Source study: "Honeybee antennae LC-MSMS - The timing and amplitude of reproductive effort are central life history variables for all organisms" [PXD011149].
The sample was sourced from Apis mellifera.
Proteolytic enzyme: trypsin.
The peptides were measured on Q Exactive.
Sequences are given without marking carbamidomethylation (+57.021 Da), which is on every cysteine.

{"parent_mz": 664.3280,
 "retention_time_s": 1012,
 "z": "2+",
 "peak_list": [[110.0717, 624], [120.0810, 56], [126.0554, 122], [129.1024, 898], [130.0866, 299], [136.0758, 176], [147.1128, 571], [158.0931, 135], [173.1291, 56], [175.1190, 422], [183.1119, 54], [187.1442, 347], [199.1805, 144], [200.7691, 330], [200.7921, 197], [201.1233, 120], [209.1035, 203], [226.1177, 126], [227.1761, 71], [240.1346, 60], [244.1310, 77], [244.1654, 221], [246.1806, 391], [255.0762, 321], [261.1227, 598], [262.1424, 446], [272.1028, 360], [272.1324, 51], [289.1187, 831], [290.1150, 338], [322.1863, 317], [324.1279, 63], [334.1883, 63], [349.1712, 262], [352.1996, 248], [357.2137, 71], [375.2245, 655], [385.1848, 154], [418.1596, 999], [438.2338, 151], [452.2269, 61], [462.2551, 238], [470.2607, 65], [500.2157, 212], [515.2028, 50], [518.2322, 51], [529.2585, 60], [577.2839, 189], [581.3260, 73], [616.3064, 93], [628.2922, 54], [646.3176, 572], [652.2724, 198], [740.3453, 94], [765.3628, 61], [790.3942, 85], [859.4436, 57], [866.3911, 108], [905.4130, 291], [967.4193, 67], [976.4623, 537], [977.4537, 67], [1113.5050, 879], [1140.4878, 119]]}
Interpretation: TIHADNVDLSDK - 0.99
Chemical formula: C55H90N16O22; Mass error: -0.1 ppm; Order not fixed by the main ion series: T1-I2, N6-V7
Identified fragments:
147.1128  y1+
262.1424  y2+
349.1712  y3+
462.2551  y4+
577.2839  y5+
790.3942  y7+
905.4130  y8+
976.4623  y9+
1113.5050  y10+
352.1996  b3+
866.3911  b8+
129.1024  y1-H2O+
130.0866  y1-NH3+
244.1310  y2-H2O+
334.1883  b3-H2O+
187.1442  a2+
322.1863  int(IHA)
324.1279  int(HAD)
110.0717  imm. H